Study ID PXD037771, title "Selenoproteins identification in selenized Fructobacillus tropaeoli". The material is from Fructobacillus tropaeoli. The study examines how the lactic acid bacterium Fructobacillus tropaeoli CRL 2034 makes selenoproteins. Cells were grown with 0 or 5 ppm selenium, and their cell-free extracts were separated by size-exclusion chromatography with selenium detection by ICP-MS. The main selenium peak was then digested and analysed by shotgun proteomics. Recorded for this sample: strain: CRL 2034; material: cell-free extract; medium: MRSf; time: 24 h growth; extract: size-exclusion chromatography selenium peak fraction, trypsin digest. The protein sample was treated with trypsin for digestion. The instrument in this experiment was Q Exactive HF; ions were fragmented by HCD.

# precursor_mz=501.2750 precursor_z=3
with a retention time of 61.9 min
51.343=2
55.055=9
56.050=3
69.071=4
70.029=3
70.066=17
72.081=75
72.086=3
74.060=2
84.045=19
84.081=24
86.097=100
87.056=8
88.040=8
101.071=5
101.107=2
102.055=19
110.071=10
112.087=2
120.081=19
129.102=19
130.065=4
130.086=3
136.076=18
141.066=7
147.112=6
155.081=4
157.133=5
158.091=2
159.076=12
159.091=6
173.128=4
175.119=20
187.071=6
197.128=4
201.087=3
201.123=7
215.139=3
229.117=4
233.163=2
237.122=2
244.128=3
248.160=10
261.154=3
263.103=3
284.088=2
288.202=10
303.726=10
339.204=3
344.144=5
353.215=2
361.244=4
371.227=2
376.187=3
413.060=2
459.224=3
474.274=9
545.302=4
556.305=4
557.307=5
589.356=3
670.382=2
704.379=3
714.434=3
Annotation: {"imm L/I": 86.097, "imm K-NH3": 84.081, "imm E-H2O": 84.045, "imm E": 102.055, "y1-H2O": 129.102, "y2": 248.160, "a1": 88.040, "y1": 147.112, "int(LDD)": 344.144, "imm Q": 101.071, "b5": 556.305, "y3": 361.244, "y1-NH3": 130.086, "y5": 589.356, "y6": 704.379, "b3-H2O": 339.204, "b2": 244.128, "y1^2": 74.060, "imm K": 101.107}
Best match: DKLQAELDDLITK
Probability: 99%
Formula: C65H112N16O24; Mass error: -0.2 ppm; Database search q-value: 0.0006; Protein: Transcription elongation factor GreA (greA, A0A3F3H8M5); Position in protein: 15-27; Taxon: Fructobacillus tropaeoli; Observed mass: 1500.803 Da; Residues whose order the peaks leave open: D1-K2, L3-A5, E6-L7, D9-L10